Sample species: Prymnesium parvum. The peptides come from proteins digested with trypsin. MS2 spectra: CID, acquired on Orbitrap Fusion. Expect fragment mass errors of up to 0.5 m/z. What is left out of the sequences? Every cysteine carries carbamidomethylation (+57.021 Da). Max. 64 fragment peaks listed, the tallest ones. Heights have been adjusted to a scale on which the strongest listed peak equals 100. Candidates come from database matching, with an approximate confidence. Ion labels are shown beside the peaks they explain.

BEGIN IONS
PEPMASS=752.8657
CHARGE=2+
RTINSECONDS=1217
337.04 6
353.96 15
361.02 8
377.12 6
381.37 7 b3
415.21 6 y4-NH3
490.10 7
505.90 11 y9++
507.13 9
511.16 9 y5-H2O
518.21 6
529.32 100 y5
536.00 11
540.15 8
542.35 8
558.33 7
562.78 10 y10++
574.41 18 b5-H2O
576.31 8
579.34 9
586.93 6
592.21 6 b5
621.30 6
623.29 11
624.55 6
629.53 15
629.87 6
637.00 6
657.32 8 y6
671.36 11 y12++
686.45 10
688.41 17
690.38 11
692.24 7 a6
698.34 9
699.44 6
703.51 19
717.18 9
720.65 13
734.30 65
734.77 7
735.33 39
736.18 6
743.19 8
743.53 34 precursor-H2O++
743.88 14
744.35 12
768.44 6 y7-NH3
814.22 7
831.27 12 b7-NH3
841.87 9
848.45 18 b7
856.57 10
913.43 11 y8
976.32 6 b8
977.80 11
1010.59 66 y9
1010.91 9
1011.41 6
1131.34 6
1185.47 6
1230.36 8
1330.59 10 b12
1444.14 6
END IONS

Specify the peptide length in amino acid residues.
Residues: 13.

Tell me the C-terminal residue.
Arginine, symbol R.

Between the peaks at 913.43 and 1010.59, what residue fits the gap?
The residue mass of proline (P) is 97.05, which matches the gap of 97.16.

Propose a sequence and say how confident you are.
YGCNPQQKPASVR
Confidence: 99%
Other candidates: none

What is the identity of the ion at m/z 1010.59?
The identity of the m/z 1010.59 peak is y9: the last 9 residues (PQQKPASVR), charge 1+.

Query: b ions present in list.
b3, b5, b7, b8 and b12.

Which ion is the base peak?
Peak at m/z 529.32, assigned y5: the last 5 residues (PASVR), charge 1+.